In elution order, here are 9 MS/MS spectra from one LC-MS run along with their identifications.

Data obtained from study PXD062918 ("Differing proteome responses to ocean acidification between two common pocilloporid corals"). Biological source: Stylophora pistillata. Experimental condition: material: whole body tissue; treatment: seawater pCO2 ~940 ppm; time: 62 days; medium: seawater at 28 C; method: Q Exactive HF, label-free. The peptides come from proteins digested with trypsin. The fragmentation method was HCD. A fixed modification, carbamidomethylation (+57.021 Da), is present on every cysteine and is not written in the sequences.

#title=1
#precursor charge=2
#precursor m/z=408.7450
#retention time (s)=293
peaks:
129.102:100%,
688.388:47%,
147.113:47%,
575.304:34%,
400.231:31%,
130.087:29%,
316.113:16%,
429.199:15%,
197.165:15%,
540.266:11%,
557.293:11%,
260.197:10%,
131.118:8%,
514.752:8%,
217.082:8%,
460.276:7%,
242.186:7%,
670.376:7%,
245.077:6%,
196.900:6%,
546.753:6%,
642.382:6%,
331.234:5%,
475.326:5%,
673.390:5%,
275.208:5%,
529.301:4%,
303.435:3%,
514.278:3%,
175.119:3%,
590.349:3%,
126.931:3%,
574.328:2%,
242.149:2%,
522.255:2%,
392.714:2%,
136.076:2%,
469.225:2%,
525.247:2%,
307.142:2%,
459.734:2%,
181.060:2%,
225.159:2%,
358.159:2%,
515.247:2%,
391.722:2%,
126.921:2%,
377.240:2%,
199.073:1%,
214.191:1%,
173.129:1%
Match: KIDEAIK
Assignment confidence: near certain, 99%
Modifications: none; Bond coverage: 6 of 6; Precursor neutral mass: 815.475 Da
Peak identities:
y1-18: 129.102
y1-17: 130.087
y1: 147.113
a2: 214.191
int. DE-28: 217.082
b2-17: 225.159
b2: 242.186
int. DE: 245.077
y2: 260.197
int. DEA: 316.113
y3: 331.234
int. IDE: 358.159
prec-17^2: 400.231
int. IDEA: 429.199
y4: 460.276
b4-17: 469.225
a5: 529.301
b5-17: 540.266
b5: 557.293
y5: 575.304
a6: 642.382
b6: 670.376
y6: 688.388

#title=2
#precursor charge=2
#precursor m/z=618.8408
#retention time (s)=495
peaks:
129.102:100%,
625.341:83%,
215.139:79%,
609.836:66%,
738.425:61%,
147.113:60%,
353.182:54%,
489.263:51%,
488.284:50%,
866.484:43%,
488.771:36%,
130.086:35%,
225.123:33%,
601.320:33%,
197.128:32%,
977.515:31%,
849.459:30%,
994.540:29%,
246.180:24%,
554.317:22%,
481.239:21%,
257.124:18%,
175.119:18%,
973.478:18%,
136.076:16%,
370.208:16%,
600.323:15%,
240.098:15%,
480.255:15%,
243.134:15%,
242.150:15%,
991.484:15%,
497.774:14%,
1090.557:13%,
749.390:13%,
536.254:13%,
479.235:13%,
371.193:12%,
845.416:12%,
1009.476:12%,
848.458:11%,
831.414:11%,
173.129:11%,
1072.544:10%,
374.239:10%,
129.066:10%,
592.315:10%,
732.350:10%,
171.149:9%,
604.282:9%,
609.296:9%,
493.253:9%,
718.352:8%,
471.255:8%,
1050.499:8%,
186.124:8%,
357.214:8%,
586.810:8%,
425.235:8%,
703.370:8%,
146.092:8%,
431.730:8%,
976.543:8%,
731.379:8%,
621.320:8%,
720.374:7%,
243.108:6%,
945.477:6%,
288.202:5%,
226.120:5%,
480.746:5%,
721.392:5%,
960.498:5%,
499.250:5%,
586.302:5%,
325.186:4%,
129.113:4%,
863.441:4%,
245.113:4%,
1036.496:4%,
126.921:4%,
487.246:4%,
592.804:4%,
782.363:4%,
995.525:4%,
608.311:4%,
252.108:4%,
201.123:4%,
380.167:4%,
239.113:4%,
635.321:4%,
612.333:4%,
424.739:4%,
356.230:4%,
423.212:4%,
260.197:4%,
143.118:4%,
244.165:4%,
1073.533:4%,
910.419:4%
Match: ELQQLHNQVK
Assignment confidence: near certain, 99%
Modifications: none; Bond coverage: 9 of 9; Precursor neutral mass: 1235.667 Da
Peak identities:
y1-18: 129.102
y1-17: 130.086
y1: 147.113
a2: 215.139
b2-18: 225.123
int. LQ: 242.150
int. NQ: 243.108
b2: 243.134
y2: 246.180
int. HN: 252.108
int. QQ: 257.124
b3-18: 353.182
y3-18: 356.230
y3-17: 357.214
int. LQQ: 370.208
b3: 371.193
y3: 374.239
int. HNQ: 380.167
b7-18^2: 423.212
y7-17^2: 425.235
y4-17: 471.255
int. HNQV: 479.235
b4-18: 481.239
b8-18^2: 487.246
y4: 488.284
y8-17^2: 489.263
int. QLHN: 493.253
y8^2: 497.774
b4: 499.250
y9^2: 554.317
y5-17: 608.311
prec-18^2: 609.836
b5: 612.333
y5: 625.341
y6-17: 721.392
b6-18: 731.379
y6: 738.425
b6: 749.390
y7-17: 849.459
b7: 863.441
y7: 866.484
b8-18: 973.478
y8-17: 977.515
y8: 994.540
b9-18: 1072.544
b9-17: 1073.533
b9: 1090.557

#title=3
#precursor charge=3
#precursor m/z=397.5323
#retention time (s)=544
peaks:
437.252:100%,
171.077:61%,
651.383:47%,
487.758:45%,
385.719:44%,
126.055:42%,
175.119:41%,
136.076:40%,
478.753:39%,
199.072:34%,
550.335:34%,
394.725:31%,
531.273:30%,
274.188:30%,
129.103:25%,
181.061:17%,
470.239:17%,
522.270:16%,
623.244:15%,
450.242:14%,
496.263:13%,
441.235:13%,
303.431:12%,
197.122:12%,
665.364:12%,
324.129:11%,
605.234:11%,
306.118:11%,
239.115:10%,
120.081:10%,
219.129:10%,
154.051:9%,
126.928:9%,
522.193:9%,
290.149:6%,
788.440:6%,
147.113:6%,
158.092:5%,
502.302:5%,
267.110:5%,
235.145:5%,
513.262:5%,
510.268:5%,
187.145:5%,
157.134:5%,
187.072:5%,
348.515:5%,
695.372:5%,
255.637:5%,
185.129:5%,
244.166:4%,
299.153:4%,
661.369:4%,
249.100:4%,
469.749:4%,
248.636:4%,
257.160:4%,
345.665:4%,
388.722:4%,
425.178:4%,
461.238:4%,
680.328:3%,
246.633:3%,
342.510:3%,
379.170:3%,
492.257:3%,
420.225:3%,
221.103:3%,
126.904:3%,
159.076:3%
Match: ESGEHTIYVR
Assignment confidence: near certain, 99%
Modifications: none; Bond coverage: 8 of 9; Precursor neutral mass: 1189.575 Da
Peak identities:
immonium Y: 136.076
y1-17: 158.092
int. GE-28: 159.076
y1: 175.119
int. GE: 187.072
b2-18: 199.072
y3^2: 219.129
int. HT-18: 221.103
int. HT: 239.115
int. EH-18: 249.100
y2-17: 257.160
int. EH: 267.110
y2: 274.188
int. GEH-18: 306.118
int. GEH: 324.129
y6-18^2: 385.719
y6^2: 394.725
y3-17: 420.225
int. GEHT: 425.178
y3: 437.252
y7-18^2: 450.242
y8-18^2: 478.753
y8^2: 487.758
b5-18: 522.193
y9-18^2: 522.270
y9^2: 531.273
y4: 550.335
b6-18: 623.244
y5: 651.383
y6: 788.440

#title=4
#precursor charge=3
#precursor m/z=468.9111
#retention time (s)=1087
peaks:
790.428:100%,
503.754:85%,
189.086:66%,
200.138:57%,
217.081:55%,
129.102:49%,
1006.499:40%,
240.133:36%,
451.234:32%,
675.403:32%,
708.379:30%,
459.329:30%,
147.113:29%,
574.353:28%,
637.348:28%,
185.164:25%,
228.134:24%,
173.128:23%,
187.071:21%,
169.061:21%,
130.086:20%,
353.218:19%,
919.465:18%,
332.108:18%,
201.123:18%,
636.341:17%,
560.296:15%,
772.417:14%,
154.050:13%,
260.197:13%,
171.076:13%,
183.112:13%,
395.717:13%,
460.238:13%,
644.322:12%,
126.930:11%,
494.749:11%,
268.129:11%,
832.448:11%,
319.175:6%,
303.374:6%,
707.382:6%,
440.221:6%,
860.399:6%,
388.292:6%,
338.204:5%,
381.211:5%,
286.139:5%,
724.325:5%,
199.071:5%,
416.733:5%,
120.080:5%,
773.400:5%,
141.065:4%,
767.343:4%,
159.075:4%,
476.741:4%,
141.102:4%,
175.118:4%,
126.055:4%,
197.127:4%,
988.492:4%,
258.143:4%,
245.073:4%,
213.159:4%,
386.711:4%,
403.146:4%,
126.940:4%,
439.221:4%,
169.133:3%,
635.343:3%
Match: EGVISEDTDAKLK
Assignment confidence: near certain, 99%
Modifications: none; Bond coverage: 11 of 12; Precursor neutral mass: 1403.711 Da
Peak identities:
y1-18: 129.102
y1-17: 130.086
y1: 147.113
a2: 159.075
b2-18: 169.061
int. IS-28: 173.128
int. IS-18: 183.112
int. VI-28: 185.164
b2: 187.071
int. SE-28: 189.086
int. SE-18: 199.071
int. AK: 200.138
int. IS: 201.123
int. VI: 213.159
int. SE: 217.081
a3: 258.143
y2: 260.197
b3-18: 268.129
b3: 286.139
int. SED: 332.108
y6^2: 338.204
b4-18: 381.211
y7-18^2: 386.711
y3: 388.292
y7^2: 395.717
int. DTDA: 403.146
y8-18^2: 451.234
y4: 459.329
y8^2: 460.238
y9-18^2: 494.749
y9^2: 503.754
y10^2: 560.296
y5: 574.353
y6: 675.403
y7-18: 772.417
y7-17: 773.400
y7: 790.428
y8: 919.465
y9-18: 988.492
y9: 1006.499

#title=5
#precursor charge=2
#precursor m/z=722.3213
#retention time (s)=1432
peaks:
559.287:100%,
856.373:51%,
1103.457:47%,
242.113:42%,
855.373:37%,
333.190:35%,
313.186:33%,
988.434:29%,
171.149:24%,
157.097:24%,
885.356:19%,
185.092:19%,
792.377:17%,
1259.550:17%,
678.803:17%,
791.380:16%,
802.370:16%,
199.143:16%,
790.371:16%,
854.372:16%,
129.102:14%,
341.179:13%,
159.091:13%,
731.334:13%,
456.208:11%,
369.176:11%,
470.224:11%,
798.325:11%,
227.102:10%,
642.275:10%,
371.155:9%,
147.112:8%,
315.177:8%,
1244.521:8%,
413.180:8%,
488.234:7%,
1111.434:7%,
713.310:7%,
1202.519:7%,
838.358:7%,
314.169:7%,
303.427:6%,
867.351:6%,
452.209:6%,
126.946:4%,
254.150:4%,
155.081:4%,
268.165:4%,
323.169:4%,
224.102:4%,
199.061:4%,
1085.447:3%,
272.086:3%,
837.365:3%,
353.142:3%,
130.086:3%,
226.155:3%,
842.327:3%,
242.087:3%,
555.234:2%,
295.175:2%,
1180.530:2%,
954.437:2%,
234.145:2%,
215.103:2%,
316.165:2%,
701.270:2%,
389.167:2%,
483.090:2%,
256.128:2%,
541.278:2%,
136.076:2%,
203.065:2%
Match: SPGVDGEAGDPEWK
Assignment confidence: near certain, 99%
Modifications: none; Bond coverage: 10 of 13; Precursor neutral mass: 1442.628 Da
Peak identities:
y1-18: 129.102
y1-17: 130.086
y1: 147.112
int. PG: 155.081
a2: 157.097
immonium W: 159.091
b2: 185.092
int. VD: 215.103
b3-18: 224.102
int. PE: 227.102
b3: 242.113
int. PGV: 254.150
a4: 313.186
y2-17: 316.165
b4-18: 323.169
y2: 333.190
b4: 341.179
int. PGVD: 369.176
int. PEW: 413.180
b5: 456.208
y4-18: 541.278
y4: 559.287
b7: 642.275
y13^2: 678.803
b8: 713.310
y6: 731.334
y7: 802.370
b10-18: 867.351
b10: 885.356
y9: 988.434
y10-18: 1085.447
y10: 1103.457
y11: 1202.519
y12: 1259.550

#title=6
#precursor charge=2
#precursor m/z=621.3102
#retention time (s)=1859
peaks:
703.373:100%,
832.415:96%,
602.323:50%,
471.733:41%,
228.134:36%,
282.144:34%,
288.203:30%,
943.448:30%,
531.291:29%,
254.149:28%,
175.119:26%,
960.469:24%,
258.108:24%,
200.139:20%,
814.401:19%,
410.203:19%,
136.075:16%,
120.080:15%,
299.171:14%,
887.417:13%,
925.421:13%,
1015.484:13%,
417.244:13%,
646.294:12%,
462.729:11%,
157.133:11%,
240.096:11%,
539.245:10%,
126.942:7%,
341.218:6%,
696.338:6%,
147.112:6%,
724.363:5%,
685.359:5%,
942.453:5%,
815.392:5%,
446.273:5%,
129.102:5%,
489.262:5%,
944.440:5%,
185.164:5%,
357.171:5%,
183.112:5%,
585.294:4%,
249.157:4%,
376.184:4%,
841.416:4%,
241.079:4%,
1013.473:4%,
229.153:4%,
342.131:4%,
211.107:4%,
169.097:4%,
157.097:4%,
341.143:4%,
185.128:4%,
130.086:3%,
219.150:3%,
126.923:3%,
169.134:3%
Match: [Gln->pyro-Glu]-QAVQETANELR
Assignment confidence: near certain, 99%
Modifications: cyclisation to pyroglutamate on the N-terminus; Bond coverage: 8 of 10; Precursor neutral mass: 1240.606 Da
Peak identities:
y1: 175.119
int. VQ-28: 200.139
int. VQ: 228.134
int. QE-18: 240.096
a3: 254.149
int. QE: 258.108
b3: 282.144
y2: 288.203
int. AVQ: 299.171
b4: 410.203
y3: 417.244
y8-18^2: 471.733
y4: 531.291
b5: 539.245
y5-17: 585.294
y5: 602.323
y6-18: 685.359
y6: 703.373
y7-18: 814.401
y7-17: 815.392
y7: 832.415
y8-17: 943.448
y8: 960.469

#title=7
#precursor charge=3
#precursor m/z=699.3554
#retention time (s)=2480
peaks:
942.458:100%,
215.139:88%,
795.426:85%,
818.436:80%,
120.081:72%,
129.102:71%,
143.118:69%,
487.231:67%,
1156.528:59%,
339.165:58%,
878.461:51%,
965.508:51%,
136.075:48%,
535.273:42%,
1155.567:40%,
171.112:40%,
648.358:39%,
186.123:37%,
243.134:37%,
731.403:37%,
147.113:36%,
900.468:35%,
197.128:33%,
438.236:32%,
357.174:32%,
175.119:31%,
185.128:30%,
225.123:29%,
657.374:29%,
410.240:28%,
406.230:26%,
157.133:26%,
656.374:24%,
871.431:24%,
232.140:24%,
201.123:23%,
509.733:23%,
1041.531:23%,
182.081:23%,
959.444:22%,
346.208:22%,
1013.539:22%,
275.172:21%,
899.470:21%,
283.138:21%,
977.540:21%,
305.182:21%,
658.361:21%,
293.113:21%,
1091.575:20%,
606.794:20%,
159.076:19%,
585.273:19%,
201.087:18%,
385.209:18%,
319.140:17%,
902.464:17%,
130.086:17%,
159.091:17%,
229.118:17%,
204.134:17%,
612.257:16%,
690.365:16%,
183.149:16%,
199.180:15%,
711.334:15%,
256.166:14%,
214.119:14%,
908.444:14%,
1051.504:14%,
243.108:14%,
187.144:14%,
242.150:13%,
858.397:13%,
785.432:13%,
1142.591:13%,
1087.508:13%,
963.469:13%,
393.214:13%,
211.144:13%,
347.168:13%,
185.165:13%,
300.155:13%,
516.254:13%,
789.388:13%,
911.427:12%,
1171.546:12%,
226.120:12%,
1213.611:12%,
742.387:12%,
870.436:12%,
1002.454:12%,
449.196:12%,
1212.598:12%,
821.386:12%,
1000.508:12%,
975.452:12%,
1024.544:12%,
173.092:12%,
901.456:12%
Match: AVNQDKTNM[Oxidation]LFSGTNIAAGK
Assignment confidence: near certain, 99%
Modifications: oxidation on M9; Bond coverage: 10 of 19; Precursor neutral mass: 2095.044 Da
Peak identities:
immonium F: 120.081
y1-18: 129.102
y1-17: 130.086
a2: 143.118
y1: 147.113
b2: 171.112
y2-18: 186.123
y2: 204.134
int. IAA: 256.166
y3: 275.172
y4: 346.208
b9^2: 509.733
y7-18: 656.374
y8: 731.403
y9: 818.436
b8: 871.431
y18^2: 963.469
y10: 965.508

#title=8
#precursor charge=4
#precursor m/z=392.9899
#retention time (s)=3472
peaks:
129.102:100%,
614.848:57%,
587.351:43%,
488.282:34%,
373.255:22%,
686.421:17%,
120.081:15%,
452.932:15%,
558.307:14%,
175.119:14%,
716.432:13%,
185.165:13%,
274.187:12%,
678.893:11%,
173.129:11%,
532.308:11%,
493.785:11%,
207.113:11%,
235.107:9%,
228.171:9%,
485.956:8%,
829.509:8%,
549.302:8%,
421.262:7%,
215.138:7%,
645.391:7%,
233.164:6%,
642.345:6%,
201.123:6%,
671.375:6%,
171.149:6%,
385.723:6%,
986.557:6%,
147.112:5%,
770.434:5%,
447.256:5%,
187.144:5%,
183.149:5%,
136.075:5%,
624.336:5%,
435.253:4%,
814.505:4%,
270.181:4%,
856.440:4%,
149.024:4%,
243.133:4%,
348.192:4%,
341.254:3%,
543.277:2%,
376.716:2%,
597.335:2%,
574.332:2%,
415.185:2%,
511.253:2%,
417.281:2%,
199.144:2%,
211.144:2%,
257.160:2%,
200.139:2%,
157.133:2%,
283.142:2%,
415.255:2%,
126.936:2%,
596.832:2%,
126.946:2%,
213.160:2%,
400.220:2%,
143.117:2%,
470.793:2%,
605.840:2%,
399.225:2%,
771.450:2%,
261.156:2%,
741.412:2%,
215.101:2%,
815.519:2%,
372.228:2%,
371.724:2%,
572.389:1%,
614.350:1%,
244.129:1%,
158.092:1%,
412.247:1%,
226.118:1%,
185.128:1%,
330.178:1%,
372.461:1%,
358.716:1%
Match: IVKLEGDKVVDVVR
Assignment confidence: near certain, 99%
Modifications: none; Bond coverage: 12 of 13; Precursor neutral mass: 1567.930 Da
Peak identities:
y1-17: 158.092
int. VV-28: 171.149
y1: 175.119
a2: 185.165
int. VV: 199.144
b2: 213.160
int. VD: 215.101
int. LE-28: 215.138
int. VK: 228.171
int. LE: 243.133
int. DK: 244.129
y2-17: 257.160
y2: 274.187
b3: 341.254
y3: 373.255
int. GDKV: 400.220
int. LEGD: 415.185
y12^3: 452.932
y13^3: 485.956
y4: 488.282
y9^2: 493.785
y10-18^2: 549.302
y10^2: 558.307
y5: 587.351
y11-18^2: 605.840
y11^2: 614.848
y12^2: 678.893
y6: 686.421
y7: 814.505
y9: 986.557

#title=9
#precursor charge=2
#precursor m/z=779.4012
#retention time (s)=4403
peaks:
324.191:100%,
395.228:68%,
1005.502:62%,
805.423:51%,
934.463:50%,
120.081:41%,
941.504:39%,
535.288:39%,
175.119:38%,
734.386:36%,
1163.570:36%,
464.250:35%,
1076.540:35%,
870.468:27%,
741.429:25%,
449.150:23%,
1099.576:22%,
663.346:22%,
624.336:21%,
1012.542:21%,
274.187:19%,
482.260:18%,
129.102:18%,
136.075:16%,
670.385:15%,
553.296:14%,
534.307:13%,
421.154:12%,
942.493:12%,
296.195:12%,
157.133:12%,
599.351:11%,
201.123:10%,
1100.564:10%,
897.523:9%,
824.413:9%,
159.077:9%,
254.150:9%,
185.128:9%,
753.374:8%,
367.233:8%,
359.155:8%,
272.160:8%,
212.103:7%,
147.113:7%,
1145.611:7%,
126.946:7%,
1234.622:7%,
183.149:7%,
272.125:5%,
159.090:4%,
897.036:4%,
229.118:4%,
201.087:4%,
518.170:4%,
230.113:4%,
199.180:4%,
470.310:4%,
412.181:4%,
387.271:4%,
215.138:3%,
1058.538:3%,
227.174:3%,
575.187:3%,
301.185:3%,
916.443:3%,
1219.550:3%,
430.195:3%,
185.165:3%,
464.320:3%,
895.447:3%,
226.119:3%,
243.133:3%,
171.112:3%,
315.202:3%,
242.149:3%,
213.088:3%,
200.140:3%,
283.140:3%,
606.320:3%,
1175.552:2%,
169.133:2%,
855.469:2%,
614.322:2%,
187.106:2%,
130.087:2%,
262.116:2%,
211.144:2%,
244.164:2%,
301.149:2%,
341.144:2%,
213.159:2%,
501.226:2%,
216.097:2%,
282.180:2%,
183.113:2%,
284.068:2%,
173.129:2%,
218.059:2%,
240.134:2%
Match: [Gln->pyro-Glu]-QVLASAAEAAEM[Oxidation]IVR
Assignment confidence: near certain, 99%
Modifications: cyclisation to pyroglutamate on the N-terminus and oxidation on M12; Bond coverage: 12 of 14; Precursor neutral mass: 1556.788 Da
Peak identities:
int. LA-28: 157.133
int. AS: 159.077
y1: 175.119
a2: 183.113
int. LA: 185.128
int. VL-28: 185.165
int. AE: 201.087
int. ASA-18: 212.103
int. VL: 213.159
int. ASA: 230.113
int. LAS-18: 254.150
int. AAE: 272.125
int. LAS: 272.160
y2: 274.187
a3: 296.195
int. ASAA: 301.149
b3: 324.191
int. SAAE: 359.155
a4: 367.233
y3: 387.271
b4: 395.228
b5-18: 464.250
y4-64: 470.310
b5: 482.260
y4: 534.307
b6-18: 535.288
b6: 553.296
y5-64: 599.351
b7-18: 606.320
b7: 624.336
y5: 663.346
y6-64: 670.385
y6: 734.386
y7-64: 741.429
b8: 753.374
y7: 805.423
b9: 824.413
y8-64: 870.468
b10: 895.447
y8: 934.463
y9-64: 941.504
y9: 1005.502
y10-64: 1012.542
y10: 1076.540
y11-64: 1099.576
y11: 1163.570